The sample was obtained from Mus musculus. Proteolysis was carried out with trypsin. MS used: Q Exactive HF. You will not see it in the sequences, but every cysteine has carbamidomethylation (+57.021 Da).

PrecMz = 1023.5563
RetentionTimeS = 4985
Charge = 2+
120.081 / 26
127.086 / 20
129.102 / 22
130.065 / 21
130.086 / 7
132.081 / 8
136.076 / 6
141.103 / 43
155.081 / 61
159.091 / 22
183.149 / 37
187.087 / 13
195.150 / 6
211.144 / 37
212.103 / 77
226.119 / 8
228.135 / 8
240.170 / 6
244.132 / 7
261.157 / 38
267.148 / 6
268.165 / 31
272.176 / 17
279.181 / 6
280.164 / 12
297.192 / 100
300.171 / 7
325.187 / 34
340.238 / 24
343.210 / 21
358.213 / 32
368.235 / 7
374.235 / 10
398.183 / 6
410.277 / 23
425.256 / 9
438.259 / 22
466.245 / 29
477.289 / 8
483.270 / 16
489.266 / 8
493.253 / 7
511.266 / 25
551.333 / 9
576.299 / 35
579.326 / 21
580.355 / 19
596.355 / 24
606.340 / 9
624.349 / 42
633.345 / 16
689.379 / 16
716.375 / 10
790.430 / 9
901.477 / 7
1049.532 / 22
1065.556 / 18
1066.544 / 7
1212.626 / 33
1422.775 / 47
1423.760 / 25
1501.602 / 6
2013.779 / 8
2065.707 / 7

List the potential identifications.
LWGPGLPIFFQTLSDINK
Est. probability: 99%
Next best: none

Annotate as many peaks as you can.
y2+ +NK 261.157
y3+ +I 374.235
y4+ +D 489.266
y5+ +S 576.299
y6+ +L 689.379
y7+ +T 790.430
y9+ +FQ 1065.556
y10+ +F 1212.626
b2+ +LW 300.171
b5+ +GPG 511.266
b6+ +L 624.349
y1-H2O+ 129.102
y1-NH3+ 130.086
y2-NH3+ 244.132
b5-H2O+ 493.253
b6-H2O+ 606.340
a2+ 272.176
a5+ 483.270
a6+ 596.355
GPG internal 212.103
PGL internal 268.165
GPGL internal 325.187
PIF internal 358.213
WGPG internal 398.183
immonium F 120.081
immonium W 159.091

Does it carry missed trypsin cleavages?
There are none.

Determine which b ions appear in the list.
b2, b5 and b6.